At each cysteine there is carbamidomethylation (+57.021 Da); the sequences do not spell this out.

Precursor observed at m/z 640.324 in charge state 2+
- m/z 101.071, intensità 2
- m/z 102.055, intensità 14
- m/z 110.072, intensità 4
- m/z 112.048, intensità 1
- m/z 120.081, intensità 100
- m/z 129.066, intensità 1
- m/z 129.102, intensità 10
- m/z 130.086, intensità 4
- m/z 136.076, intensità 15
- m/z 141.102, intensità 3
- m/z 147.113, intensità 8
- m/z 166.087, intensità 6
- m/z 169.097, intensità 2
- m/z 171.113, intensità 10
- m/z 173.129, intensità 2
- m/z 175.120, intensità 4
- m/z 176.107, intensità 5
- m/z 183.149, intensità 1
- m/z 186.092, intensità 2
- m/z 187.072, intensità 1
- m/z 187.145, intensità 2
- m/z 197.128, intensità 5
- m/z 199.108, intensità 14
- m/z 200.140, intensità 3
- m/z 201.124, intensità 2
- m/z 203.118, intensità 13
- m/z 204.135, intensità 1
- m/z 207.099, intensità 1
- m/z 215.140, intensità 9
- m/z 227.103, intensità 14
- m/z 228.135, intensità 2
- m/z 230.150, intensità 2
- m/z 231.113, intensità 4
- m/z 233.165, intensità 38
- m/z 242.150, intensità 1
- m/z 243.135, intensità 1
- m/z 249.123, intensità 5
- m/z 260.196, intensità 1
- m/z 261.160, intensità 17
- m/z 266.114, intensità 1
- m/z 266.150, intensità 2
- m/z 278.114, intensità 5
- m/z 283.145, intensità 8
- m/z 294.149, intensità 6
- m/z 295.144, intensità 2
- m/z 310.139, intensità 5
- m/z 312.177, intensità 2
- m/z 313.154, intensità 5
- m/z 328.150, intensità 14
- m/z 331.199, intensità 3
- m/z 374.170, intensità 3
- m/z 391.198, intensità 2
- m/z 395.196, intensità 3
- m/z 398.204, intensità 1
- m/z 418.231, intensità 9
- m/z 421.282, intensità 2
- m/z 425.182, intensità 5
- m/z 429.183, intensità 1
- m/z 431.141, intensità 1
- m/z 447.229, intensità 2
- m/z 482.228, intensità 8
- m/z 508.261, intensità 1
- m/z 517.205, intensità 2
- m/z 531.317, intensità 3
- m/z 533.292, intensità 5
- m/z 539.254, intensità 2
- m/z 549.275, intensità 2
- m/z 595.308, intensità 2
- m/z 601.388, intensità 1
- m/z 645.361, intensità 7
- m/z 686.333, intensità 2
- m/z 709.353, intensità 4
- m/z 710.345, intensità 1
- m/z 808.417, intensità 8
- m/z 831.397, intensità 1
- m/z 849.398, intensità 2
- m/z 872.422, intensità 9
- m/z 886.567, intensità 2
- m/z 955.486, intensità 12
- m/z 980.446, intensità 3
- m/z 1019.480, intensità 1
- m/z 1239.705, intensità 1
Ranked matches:
  LFFYNLSTM(+15.99)K, probability 99%
Mods: oxidation on M9
Calculated mass: 1278.6318 Da
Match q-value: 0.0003
Source protein: Peptidase S9 prolyl oligopeptidase (TPE_0725, S6A342)
Position in protein: 176-185
Measured neutral mass: 1278.633 Da
Assignments: {"y1": 147.113, "y2": 294.149, "y3": 395.196, "y4": 482.228, "y5": 595.308, "y6": 709.353, "y7": 872.422, "y8": 1019.480, "b2": 261.160, "y1-H2O": 129.102, "y1-NH3": 130.086, "y2-CH4SO": 230.150, "y3-CH4SO": 331.199, "y4-CH4SO": 418.231, "y5-CH4SO": 531.317, "y6-CH4SO": 645.361, "y7-CH4SO": 808.417, "y8-CH4SO": 955.486, "a2": 233.165, "internal-LS-CO": 173.129, "internal-NL-CO": 200.140, "internal-LS": 201.124, "internal-NL": 228.135, "internal-YN": 278.114, "internal-FF": 295.144, "internal-YNL": 391.198, "internal-FYN": 425.182, "imm(F)": 120.081, "imm(Y)": 136.076}

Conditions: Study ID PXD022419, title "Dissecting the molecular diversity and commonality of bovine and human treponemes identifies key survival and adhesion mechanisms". Sample conditions: organism: Treponema pedis; material: cell pellet. The proteins had been digested by trypsin. Instrument = Q Exactive.